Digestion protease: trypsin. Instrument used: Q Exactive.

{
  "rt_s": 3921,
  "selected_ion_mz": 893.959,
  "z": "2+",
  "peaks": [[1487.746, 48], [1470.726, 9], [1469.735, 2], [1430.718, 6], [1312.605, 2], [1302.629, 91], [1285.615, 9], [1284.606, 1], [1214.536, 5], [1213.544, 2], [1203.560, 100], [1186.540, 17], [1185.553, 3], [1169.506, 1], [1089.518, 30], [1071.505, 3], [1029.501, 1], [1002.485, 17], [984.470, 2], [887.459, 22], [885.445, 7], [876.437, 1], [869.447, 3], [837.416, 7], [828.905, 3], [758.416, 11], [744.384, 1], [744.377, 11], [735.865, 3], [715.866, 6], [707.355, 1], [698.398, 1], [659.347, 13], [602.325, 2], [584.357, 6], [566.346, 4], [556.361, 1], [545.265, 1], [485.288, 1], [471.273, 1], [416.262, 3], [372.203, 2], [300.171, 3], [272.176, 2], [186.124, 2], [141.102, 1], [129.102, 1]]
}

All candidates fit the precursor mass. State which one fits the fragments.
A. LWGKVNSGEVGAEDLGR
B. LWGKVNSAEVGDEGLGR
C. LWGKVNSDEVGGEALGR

C, i.e. LWGKVNSDEVGGEALGR. The b and y ion matches total 14 for A, 14 for B and 20 for C.

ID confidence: very high
Ion assignments:
ion	m/z
y12	1203.560
y13	1302.629
y15	1487.746
y11	1089.518
y9	887.459
y12-NH3	1186.540
y10	1002.485
y7	659.347
y15++	744.377
y8	758.416
y15-NH3	1470.726
prec-NH3++	885.445
y16++	837.416
b5	584.357
y14	1430.718
y14++	715.866
b5-H2O	566.346
y15-NH3++	735.865
y16-NH3++	828.905
y4	416.262
y9-H2O	869.447
y12-H2O	1185.553
y11-H2O	1071.505
b2	300.171
y6	602.325
a2	272.176
internal GK	186.124
y10-H2O	984.470
y15-H2O	1469.735
internal WGK	372.203
b6	698.398
internal WGKV	471.273
b4	485.288
b9	1029.501
y11++	545.265
a5	556.361
y14-NH3++	707.355